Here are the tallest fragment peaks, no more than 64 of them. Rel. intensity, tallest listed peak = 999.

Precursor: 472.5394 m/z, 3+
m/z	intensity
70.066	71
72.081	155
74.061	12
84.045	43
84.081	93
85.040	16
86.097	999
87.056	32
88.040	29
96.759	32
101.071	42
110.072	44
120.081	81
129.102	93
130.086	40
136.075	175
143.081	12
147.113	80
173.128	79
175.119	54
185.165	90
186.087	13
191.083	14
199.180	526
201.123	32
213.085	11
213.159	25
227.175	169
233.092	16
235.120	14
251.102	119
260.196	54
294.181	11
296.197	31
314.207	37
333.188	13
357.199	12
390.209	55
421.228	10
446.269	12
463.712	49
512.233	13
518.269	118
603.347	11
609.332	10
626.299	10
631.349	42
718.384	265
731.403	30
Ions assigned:
m/z 70.066: immonium P
m/z 74.061: y1++
m/z 84.081: immonium K-NH3
m/z 87.056: immonium N
m/z 88.040: a1
m/z 110.072: immonium H
m/z 120.081: immonium F
m/z 129.102: y1-H2O
m/z 130.086: y1-NH3
m/z 136.075: immonium Y
m/z 147.113: y1
m/z 251.102: a2
m/z 294.181: y2
m/z 463.712: y7++
m/z 512.233: y8++
m/z 626.299: y5
Best match: DYNPHYTC(+57.02)AFK
How sure: firm, 99%
PTMs: carbamidomethylation on C8
Calculated monoisotopic mass: 1414.5976 Da
Explained intensity: 24%
Observed mass: 1414.596 Da
Further peaks fit a co-eluting peptide: LLSLQNTR, charge 2, m/z 472.78; its peaks: y1 175.119, b2 227.175, b3 314.207, y3 390.209, y4 518.269, y5 631.349, y6 718.384

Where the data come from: Taxonomy: Trichoplax sp. H2. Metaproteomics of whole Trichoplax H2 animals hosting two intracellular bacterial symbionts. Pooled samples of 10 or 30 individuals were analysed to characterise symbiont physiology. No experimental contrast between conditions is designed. Recorded for this sample: material: whole animals. Protein digestion was performed with trypsin. For these measurements the instrument was Q Exactive and fragmentation was done by HCD.